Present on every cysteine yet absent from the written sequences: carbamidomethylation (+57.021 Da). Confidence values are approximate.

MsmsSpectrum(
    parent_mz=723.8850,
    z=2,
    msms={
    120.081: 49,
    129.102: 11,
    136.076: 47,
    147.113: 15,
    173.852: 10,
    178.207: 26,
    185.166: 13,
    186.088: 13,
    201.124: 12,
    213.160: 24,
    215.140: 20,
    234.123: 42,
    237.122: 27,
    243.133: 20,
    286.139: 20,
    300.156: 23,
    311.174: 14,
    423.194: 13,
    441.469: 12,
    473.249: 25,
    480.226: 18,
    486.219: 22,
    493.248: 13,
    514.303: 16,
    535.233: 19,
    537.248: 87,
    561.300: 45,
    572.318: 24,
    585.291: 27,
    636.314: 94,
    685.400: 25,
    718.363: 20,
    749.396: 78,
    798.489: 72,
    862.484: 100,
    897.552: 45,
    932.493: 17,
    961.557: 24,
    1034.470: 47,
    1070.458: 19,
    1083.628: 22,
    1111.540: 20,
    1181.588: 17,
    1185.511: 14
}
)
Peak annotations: 480.226 = y4+; 537.248 = y5+ +G; 636.314 = y6+ +V; 749.396 = y7+ +L; 862.484 = y8+ +L; 961.557 = y9+ +V; 300.156 = b3+ +ADI; 486.219 = b5+ +GE; 585.291 = b6+ +V; 473.249 = y5-CH4SO+; 572.318 = y6-CH4SO+; 685.400 = y7-CH4SO+; 798.489 = y8-CH4SO+; 897.552 = y9-CH4SO+; 286.139 = int. DIG
Top candidate: ADIGEVLLVGGM(+15.99)TR [very high]
Calculated mass: 1445.7548 Da | Precursor error: +0.4 ppm | Intensity explained: 52% | Backbone bonds with an ion: 7 of 13 | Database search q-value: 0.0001 | Organism: Trichoplusia ni | Precursor neutral mass: 1445.755 Da | Order not shown by the fragments: A1-I3, G4-E5, G11-R14

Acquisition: Organisms in this study: Spodoptera frugiperda and Trichoplusia ni. Sample conditions: strain: High Five; material: cells; extract: tryptic peptides, high pH reversed-phase prefractionated; method: MaxQuant Andromeda peak list, HCD FTMS. Protein digestion was performed with trypsin. The peak lists were processed by MaxQuant, which moves fragments of known charge to their 1+ m/z.